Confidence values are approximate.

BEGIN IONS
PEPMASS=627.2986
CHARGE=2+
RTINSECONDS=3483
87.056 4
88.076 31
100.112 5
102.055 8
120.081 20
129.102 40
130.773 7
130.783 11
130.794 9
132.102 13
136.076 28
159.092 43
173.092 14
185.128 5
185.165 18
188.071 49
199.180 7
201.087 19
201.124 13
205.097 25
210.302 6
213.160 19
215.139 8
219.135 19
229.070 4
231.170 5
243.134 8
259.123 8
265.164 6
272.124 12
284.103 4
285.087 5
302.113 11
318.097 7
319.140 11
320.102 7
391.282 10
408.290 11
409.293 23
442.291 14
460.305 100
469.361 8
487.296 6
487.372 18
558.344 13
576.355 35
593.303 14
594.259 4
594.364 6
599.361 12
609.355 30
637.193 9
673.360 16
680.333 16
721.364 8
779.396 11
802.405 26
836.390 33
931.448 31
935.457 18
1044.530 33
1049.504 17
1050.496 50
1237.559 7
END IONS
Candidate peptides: {"AEALAHGADVNW": "very high"}
Modified residues: none
Molecular formula: C55H80N16O18
Calculated mass: 1252.5836 Da
Error: -0.8 ppm
Cleavages seen: 7 of 11
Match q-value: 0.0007
Protein's organism: Homo sapiens
Order not fixed by the main ion series: A1-E2, L4-H6, G7-A8
Annotation: {"159.09": "imm(W)", "836.39": "b9", "205.10": "y1", "201.09": "b2", "935.46": "b10", "1049.50": "b11", "593.30": "b6", "173.09": "a2", "272.12": "b3", "319.14": "y2", "302.11": "y2-NH3", "721.36": "b8", "102.06": "imm(E)", "87.06": "imm(N)"}

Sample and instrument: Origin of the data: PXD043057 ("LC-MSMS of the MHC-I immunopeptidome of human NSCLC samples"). The biological source of the sample is Homo sapiens. Proteogenomic study of the MHC class I immunopeptidome of primary non-small cell lung cancer tumors, using sample-specific RNA-seq databases to identify MHC I-associated peptides and classify them as mutated or unmutated tumor antigens. All runs are tumor samples from individual patients, some injected twice, with no treatment or control groups. Sample conditions: material: lung tumor tissue; clinical group: non-small cell lung carcinoma; extract: MHC class I immunoprecipitation (W6/32), eluted peptides. The peptides were measured without protease digestion. The instrument was orbitrap.